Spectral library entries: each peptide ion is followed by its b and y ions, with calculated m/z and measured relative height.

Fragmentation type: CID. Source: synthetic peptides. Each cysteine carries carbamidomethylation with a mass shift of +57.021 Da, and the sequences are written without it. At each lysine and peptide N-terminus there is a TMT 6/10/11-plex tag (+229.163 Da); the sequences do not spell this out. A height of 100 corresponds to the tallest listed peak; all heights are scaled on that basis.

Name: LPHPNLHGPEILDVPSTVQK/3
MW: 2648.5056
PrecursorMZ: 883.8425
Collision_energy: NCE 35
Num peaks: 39
343.254 6 b1
376.276 5 y1
394.734 2 b5^2
444.771 2 y6^2
451.276 2 b6^2
504.334 6 y2
519.806 5 b7^2
548.317 5 b8^2
577.366 9 b3
596.843 1 b9^2
603.403 4 y3
661.364 15 b10^2
704.450 6 y4
717.906 19 b11^2
774.448 16 b12^2
788.462 3 b5
791.482 4 y5
806.461 2 y13^2
831.962 100 b13^2
888.535 22 y6
901.546 5 b6
930.022 1 b15^2
931.533 1 y15^2
973.539 1 b16^2
987.604 16 y7
988.554 7 y16^2
1037.081 9 y17^2
1038.605 14 b7
1073.597 2 b18^2
1095.626 4 b8
1102.631 10 y8
1137.626 3 b19^2
1154.137 18 y19^2
1215.715 7 y9
1321.721 2 b10
1328.799 2 y10
1554.894 2 y12
1611.916 3 y13
1761.985 1 b14

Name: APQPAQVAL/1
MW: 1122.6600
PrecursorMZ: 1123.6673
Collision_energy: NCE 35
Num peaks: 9
398.260 2 b2
526.319 47 b3
598.356 35 y6
623.371 2 b4
694.409 23 b5
822.467 83 b6
823.467 92 y8
921.536 100 b7
992.573 72 b8

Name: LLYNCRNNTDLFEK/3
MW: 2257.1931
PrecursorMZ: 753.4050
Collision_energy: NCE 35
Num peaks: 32
343.254 18 b1
376.276 30 y1
456.338 18 b2
491.276 2 y6^2
505.318 17 y2
525.292 15 b6^2
582.313 11 b7^2
605.319 1 y8^2
619.402 17 b3
639.335 11 b8^2
652.387 32 y3
683.370 3 y9^2
689.859 11 b9^2
733.445 22 b4
747.372 39 b10^2
763.385 3 y10^2
765.471 100 y4
803.914 12 b11^2
820.407 8 y11^2
877.448 17 b12^2
880.498 16 y5
893.475 21 b5
901.938 27 y12^2
941.970 23 b13^2
958.480 58 y13^2
981.545 8 y6
1049.576 1 b6
1095.588 3 y7
1163.619 2 b7
1209.631 5 y8
1277.662 2 b8
1493.737 4 b10

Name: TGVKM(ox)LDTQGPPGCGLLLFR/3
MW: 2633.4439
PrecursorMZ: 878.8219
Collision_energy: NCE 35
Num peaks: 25
565.313 36 y10^2
610.360 100 b7^2
661.440 18 y5
718.461 18 y6
724.913 36 b9^2
753.424 55 b10^2
765.890 18 y14^2
801.950 9 b11^2
822.432 18 y15^2
844.566 27 b4
850.476 45 b12^2
935.513 9 y8
959.002 9 b14^2
987.513 9 b15^2
1032.566 36 y9
1044.055 18 b16^2
1100.597 18 b17^2
1129.619 64 y10
1152.624 18 y19^2
1157.139 18 b18^2
1186.640 55 y11
1219.712 18 b7
1230.673 27 b19^2
1314.699 9 y12
1415.746 82 y13